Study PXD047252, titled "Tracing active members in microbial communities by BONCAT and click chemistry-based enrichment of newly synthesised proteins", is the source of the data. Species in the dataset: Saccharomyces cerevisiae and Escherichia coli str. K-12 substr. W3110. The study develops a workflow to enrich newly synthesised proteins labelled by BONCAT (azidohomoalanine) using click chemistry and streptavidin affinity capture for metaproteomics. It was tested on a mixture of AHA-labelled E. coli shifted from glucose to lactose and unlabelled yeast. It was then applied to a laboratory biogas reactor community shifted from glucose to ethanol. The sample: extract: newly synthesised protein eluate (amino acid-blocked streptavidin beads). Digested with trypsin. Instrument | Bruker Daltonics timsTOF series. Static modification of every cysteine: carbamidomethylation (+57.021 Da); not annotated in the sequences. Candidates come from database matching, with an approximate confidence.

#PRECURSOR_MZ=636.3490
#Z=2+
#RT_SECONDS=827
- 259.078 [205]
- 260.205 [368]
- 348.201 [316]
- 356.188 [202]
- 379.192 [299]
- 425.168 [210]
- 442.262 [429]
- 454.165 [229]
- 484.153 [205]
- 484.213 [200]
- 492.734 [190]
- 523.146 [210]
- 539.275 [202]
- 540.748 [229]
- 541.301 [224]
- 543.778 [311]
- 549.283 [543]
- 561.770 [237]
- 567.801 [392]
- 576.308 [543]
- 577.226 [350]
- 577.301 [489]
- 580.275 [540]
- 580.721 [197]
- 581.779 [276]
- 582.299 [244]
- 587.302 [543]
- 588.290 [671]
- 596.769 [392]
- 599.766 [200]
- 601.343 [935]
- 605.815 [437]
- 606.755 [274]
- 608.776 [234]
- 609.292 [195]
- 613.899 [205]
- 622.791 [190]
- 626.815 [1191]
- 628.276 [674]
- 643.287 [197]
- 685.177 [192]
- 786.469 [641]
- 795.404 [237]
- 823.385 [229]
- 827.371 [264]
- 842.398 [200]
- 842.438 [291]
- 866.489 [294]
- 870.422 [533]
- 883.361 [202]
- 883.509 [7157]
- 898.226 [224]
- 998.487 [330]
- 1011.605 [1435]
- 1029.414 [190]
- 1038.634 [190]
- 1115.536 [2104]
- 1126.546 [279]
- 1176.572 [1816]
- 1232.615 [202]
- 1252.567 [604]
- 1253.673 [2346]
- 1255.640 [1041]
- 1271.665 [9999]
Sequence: EMKPGKGGQLAR (medium, 70%); else something unlisted (very low, 30%)
Marked peaks:
- y9²⁺, 442.26
- b11²⁺, 549.28
- y6, 601.34
- y8, 786.47
- y9-NH3, 866.49
- y9, 883.51
- y10, 1011.61